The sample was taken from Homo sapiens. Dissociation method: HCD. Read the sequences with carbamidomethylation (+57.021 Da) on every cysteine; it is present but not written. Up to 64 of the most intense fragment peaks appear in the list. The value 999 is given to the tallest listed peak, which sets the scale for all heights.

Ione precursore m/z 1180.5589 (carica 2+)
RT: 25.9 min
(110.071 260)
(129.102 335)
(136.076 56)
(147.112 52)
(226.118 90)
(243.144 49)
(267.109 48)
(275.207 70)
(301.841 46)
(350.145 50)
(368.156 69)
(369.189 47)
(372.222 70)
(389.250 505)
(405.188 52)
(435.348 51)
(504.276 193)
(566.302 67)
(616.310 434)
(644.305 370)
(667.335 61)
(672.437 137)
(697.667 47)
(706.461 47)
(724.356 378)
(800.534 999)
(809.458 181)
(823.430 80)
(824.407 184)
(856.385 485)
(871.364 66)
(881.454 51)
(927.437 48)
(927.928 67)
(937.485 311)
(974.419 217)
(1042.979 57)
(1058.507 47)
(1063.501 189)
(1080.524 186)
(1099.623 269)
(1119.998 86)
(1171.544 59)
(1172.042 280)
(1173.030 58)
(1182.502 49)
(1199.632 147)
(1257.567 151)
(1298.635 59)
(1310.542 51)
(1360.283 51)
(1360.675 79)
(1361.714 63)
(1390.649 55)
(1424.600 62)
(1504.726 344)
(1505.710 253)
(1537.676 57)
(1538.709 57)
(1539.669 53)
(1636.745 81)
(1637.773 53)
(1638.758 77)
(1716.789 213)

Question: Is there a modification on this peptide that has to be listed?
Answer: Yes: deamidation on N17.

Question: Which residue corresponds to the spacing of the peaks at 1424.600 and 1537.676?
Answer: It works out to 113.076, which fits leucine or isoleucine (L/I) (residue mass 113.084).

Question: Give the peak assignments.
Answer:
147.112 y1+ +K
275.207 y2+ +K
389.250 y3+ +N
504.276 y4+ +N[Deamidated]
667.335 y5+ +Y
724.356 y6+ +G
823.430 y7+ +V
1504.726 y13+
1716.789 y15+ +PD
927.437 y16++ +H
644.305 b5+
856.385 b7+ +PD
1310.542 b11+
1424.600 b12+ +N
1537.676 b13+ +I
1636.745 b14+ +V
129.102 y1-H2O+
372.222 y3-NH3+
1390.649 y12-NH3+
616.310 a5+
1171.544 p-H2O++
1172.042 p-NH3++
243.144 NK internal
267.109 EH internal
350.145 HPD internal
368.156 TEH internal
110.071 immonium H
136.076 immonium Y

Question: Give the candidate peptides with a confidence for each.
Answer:
1. YLTEHPDPNNENIVGYN[Deamidated]NKK (0.98)

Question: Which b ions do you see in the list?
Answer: b5, b7, b11, b12, b13 and b14.

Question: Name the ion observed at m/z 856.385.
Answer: The peak at m/z 856.385 is assigned to b7+, which represents the first 7 residues (YLTEHPD), charge 1+.

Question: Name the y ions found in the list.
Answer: y1, y2, y3, y4, y5, y6, y7, y13, y15 and y16.

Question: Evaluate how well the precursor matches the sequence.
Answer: Referenced to the computed m/z of 1180.5613, the error is -2.0 ppm.